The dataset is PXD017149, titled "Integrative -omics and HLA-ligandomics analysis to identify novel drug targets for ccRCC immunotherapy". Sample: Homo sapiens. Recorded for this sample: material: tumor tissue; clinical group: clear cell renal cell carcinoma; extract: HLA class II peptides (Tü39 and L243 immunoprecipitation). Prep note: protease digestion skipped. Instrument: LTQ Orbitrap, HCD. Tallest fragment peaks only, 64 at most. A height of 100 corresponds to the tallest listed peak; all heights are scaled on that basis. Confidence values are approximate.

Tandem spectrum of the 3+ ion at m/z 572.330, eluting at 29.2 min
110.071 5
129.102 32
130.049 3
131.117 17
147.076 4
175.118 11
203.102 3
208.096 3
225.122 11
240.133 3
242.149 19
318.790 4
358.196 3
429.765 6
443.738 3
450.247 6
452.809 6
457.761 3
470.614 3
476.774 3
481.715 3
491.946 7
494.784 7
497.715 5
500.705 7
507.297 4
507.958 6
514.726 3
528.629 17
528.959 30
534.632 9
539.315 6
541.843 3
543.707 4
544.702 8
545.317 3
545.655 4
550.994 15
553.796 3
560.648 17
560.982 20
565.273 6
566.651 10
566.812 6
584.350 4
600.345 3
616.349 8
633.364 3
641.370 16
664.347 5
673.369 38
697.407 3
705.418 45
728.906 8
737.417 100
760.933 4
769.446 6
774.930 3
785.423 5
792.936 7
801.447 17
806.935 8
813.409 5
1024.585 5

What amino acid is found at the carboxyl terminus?
Arginine (R).

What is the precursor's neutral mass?
1713.968 Da, calculated as (m/z − 1.00728) × 3.

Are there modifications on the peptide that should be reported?
Yes, it has oxidation on M12.

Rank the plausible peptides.
#1 LQKNVRAQLVDM(+15.99)KR (99%)

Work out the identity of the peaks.
- 175.118: y1
- 225.122: b2-NH3
- 242.149: b2
- 450.247: y3
- 491.946: y12^3
- 534.632: y13^3
- 550.994: prec-CH4SO^3
- 565.273: y4
- 566.651: prec-NH3^3
- 566.812: y9^2
- 584.350: y10-CH4SO^2
- 600.345: y5-CH4SO
- 616.349: y10^2
- 633.364: b11^2
- 641.370: y11-CH4SO^2
- 664.347: y5
- 673.369: y11^2
- 705.418: y12-CH4SO^2
- 728.906: y12-NH3^2
- 737.417: y12^2
- 769.446: y13-CH4SO^2
- 792.936: y13-NH3^2
- 801.447: y13^2